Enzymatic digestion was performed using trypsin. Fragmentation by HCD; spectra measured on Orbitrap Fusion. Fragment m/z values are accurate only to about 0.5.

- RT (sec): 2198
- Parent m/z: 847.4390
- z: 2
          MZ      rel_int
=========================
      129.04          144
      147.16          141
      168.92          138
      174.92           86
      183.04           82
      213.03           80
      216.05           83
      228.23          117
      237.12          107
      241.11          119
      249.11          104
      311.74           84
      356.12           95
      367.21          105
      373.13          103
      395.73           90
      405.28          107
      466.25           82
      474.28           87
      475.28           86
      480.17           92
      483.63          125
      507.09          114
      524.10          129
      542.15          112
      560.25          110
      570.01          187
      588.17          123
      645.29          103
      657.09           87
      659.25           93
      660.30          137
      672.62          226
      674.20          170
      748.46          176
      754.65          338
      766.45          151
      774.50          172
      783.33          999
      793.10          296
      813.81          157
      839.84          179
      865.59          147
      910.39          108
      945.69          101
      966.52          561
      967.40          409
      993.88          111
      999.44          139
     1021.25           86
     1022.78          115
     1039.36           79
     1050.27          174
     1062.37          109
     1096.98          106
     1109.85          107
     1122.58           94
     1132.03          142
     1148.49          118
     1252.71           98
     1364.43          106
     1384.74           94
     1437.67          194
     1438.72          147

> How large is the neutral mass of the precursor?
1692.863 Da [(m/z − 1.00728) × 2].

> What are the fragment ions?
174.92 = y1, 405.28 = y3, 542.15 = y4, 754.65 = y6, 966.52 = y8, 1122.58 = y10, 1437.67 = y13, 783.33 = y14++, 967.40 = y8 13C, 1438.72 = y13 13C

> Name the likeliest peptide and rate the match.
KQGEEGVPDLVHVMR
Conf.: 0.99
Could also be: none close

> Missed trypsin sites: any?
Missed after K1; count 1.

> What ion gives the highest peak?
Assignment for m/z 783.33: y14++, i.e. the last 14 residues (QGEEGVPDLVHVMR), charge 2+.